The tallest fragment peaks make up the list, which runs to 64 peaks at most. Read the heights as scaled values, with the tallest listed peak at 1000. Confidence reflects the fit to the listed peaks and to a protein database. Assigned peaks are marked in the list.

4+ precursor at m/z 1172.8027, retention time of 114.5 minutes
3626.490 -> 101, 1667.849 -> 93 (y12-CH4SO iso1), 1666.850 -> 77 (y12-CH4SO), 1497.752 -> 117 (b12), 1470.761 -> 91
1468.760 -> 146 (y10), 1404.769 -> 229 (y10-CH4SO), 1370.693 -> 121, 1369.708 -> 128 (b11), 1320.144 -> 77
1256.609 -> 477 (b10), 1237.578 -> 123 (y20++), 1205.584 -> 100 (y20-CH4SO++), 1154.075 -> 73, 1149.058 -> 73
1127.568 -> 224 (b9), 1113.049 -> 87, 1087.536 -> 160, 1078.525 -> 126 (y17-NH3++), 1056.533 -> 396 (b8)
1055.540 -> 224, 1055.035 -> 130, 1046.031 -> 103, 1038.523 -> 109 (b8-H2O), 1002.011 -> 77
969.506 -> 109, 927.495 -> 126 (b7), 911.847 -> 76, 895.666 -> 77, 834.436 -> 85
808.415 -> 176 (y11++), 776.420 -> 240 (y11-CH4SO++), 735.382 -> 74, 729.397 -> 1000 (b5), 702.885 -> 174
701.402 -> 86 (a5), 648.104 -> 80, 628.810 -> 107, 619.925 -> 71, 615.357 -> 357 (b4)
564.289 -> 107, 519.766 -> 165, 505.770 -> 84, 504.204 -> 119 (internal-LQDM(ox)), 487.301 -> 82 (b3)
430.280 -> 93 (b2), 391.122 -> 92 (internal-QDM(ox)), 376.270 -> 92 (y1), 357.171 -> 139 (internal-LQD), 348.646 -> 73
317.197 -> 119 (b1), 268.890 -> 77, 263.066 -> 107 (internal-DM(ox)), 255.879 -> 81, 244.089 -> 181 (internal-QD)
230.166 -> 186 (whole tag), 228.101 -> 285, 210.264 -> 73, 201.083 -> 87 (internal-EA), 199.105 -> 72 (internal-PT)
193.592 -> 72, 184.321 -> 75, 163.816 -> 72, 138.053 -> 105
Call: (tmt)-SLGQNPTEAELQDM(ox)INEVDADGNGTIDFPEFLTMM(ox)ARK(tmt) (0.45); alternatively (tmt)-SLGQNPTEAELQDM(ox)INEVDADGNGTIDFPEFLTM(ox)MARK(tmt) (0.45)
Observed mass: 4687.182 Da

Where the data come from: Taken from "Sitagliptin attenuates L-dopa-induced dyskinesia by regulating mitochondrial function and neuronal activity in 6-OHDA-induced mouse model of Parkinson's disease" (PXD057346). This sample is of Mus musculus origin. Recorded for this sample: run type: fraction series; material: striatum; mixed conditions: vehicle + L-dopa and sitagliptin + L-dopa; fraction: fraction 05. The peptides come from proteins digested with trypsin. Setup: Orbitrap Exploris 240, HCD.